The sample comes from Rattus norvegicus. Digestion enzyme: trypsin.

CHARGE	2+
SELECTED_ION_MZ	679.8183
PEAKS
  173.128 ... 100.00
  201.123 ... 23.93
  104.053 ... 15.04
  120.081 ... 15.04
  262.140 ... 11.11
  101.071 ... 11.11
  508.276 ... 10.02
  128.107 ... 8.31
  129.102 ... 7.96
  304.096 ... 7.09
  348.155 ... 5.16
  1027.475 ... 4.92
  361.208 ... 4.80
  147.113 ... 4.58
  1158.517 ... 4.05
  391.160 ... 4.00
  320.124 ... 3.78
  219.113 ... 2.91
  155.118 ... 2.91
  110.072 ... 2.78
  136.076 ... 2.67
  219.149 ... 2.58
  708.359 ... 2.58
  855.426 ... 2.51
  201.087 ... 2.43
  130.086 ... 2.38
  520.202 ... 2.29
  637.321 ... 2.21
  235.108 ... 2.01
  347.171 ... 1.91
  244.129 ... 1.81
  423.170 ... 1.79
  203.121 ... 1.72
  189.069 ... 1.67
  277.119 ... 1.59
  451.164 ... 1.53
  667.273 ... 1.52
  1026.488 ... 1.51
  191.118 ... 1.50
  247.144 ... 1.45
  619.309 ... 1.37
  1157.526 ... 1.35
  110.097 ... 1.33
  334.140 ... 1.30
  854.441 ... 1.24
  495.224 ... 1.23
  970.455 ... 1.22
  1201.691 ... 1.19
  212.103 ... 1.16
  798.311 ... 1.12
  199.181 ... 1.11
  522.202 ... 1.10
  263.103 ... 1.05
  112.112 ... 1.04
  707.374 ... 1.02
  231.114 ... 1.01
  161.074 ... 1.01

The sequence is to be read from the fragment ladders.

Precursor m/z 679.8183, charge 2+, neutral mass 1357.622 Da.

y ladder from the C-terminus, baseline water + proton = 19.018:
y1 147.113: +128.095 = K
y2 262.140: +115.027 = D
y3 361.208: +99.068 = V
y4 508.276: +147.068 = F
y5 637.321: +129.045 = perhaps E
y6 708.359: +71.038 = A
y7 855.426: +147.067 = F
y8 970.455: +115.029 = D
y9 1027.475: +57.020 = G
y10 1158.517: +131.042 = M
Spacing between the final y ion and MH+: 200.11 = a gap (could be L/I + S, or T + V, in either order)

Putting the steps together: <gap 200.11>MGDFA<gap 129.045>FVDK. This is not a full sequence.

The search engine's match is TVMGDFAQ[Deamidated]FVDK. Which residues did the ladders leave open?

- TV: calculated 200.116, observed 200.11
- Q[Deamidated]: calculated 129.043, observed 129.045
Whole peptide: calculated 1357.622 Da, measured 1357.622.

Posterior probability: 0.98
Peak annotations: 104.05 [M immonium], 120.08 [F immonium], 129.10 [y1-H2O], 130.09 [y1-NH3], 147.11 [y1], 161.07 [MG-CO internal], 173.13 [a2], 189.07 [MG internal], 191.12 [FA-CO internal], 201.09 [AQ[Deamidated] internal], 201.12 [b2], 219.11 [FA internal], 219.15 [FV-CO internal], 235.11 [DF-CO internal], 244.13 [y2-H2O], 247.14 [FV internal], 262.14 [y2], 263.10 [DF internal], 277.12 [Q[Deamidated]F internal], 304.10 [MGD internal], 320.12 [GDF internal], 334.14 [DFA internal], 348.16 [FAQ[Deamidated] internal], 361.21 [y3], 391.16 [GDFA internal], 451.16 [MGDF internal], 495.22 [FAQ[Deamidated]F internal], 508.28 [y4], 619.31 [y5-H2O], 637.32 [y5], 708.36 [y6], 855.43 [y7], 970.46 [y8], 1027.48 [y9], 1158.52 [y10]